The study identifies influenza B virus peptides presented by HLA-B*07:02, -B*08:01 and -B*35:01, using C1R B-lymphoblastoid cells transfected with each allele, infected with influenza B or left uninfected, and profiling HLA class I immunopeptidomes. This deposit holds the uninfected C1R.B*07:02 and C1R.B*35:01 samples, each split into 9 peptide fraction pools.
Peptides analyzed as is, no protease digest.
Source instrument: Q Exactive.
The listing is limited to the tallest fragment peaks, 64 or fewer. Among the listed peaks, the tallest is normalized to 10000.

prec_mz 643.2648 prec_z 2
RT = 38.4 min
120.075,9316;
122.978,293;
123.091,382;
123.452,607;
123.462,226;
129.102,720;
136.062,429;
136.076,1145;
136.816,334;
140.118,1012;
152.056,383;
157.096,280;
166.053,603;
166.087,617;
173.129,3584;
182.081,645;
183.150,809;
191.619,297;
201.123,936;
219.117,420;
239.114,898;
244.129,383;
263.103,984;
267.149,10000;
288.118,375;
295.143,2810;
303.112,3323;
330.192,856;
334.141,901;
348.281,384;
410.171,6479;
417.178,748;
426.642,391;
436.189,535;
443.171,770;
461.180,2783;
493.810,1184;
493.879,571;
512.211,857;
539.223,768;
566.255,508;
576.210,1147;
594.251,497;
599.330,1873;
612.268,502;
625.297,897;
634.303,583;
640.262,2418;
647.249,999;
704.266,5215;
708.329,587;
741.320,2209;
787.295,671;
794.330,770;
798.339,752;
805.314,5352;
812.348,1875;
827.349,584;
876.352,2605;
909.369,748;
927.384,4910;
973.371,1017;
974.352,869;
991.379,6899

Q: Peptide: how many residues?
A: It has 12 residues.

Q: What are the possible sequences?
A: {"FFDATGADGTHM(ox)": 0.99}

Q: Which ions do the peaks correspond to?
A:
- a2, 267.149
- y10, 991.379
- b3, 410.171
- y8, 805.314
- y7, 704.266
- y10-64, 927.384
- y2, 303.112
- b2, 295.143
- y4, 461.180
- y9, 876.352
- y8-64, 741.320
- y9-64, 812.348
- y5, 576.210
- y10-18, 973.371
- y6, 647.249
- internal FD, 263.103
- internal FDA, 334.141
- y2-64, 239.114
- y5-64, 512.211
- y4-18, 443.171
- y1, 166.053
- internal DAT, 288.118